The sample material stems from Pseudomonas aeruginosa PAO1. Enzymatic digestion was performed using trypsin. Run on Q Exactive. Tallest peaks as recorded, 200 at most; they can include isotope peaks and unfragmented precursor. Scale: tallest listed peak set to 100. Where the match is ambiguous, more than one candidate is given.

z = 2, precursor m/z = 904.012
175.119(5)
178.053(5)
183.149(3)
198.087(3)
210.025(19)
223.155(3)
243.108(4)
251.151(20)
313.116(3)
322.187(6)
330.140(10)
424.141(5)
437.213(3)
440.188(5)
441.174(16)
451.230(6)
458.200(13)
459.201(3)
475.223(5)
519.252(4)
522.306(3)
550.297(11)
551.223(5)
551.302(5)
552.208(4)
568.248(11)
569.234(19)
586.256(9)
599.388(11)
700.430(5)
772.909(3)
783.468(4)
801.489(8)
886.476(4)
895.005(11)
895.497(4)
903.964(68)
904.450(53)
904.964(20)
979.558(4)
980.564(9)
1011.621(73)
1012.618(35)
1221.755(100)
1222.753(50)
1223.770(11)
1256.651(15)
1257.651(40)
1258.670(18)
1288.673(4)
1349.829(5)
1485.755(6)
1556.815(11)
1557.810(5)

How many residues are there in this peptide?
It contains 16 residues.

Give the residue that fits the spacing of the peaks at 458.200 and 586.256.
A difference of 128.056 is observed; it matches glutamine (Q), residue mass 128.059.

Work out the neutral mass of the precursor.
M = (m/z − 1.00728) × 2 = 1806.009 Da.

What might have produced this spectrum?
QSNQQPIPITTPTLLR, probability 0.90

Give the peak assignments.
1221.755 is y11, 1011.621 is y9, 1222.753 is y11 isotope, 1012.618 is y9 isotope, 569.234 is b5-NH3, 441.174 is b4-NH3, 458.200 is b4, 568.248 is b5-H2O, 895.005 is precursor-H2O++, 599.388 is y5, 330.140 is b3, 586.256 is b5, 801.489 is y7, 175.119 is y1, 440.188 is b4-H2O, 1349.829 is y12, 700.430 is y6, 1288.673 is b12-NH3, 243.108 is int NQ, 783.468 is y7-H2O, 459.201 is b4 isotope, 313.116 is b3-NH3, 198.087 is b2-H2O